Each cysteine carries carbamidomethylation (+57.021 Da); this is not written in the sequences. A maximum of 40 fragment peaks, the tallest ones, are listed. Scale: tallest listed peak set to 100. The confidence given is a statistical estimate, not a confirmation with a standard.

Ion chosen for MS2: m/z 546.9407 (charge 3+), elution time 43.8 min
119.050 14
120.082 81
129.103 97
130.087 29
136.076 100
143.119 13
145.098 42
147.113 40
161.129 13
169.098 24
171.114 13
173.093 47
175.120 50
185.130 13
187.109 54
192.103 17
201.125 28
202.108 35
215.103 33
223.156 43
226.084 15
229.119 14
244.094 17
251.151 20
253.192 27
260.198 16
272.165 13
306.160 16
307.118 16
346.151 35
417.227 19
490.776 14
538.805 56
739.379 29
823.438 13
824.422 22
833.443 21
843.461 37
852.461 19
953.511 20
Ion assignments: 129.103 = y1-H2O; 130.087 = y1-NH3; 136.076 = Imm-Y; 147.113 = y1; 187.109 = a2; 215.103 = b2; 739.379 = y6; 852.461 = y7; 953.511 = y8
Proposed sequence: VDVENETLTDRYGK
P(correct): 90%
PTMs: none | Formula: C69H111N19O27 | Theoretical neutral mass: 1637.7897 Da | Error: +6.5 ppm | Matched intensity: 34% | Protein: DNA-directed RNA polymerase subunit alpha (rpoA, Q1Q168) | Organism: Kuenenia stuttgartiensis | Measured neutral mass: 1637.800 Da | Stretches of unproven order: V1-D2, V3-E6, T9-G13

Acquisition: The study's record names Candidatus Kuenenia stuttgartensis and Candidatus Brocadia sapporoensis. Sample details: material: enrichment culture biomass. Protease: trypsin. The measurements used Q Exactive as the mass spectrometer and HCD for fragmentation.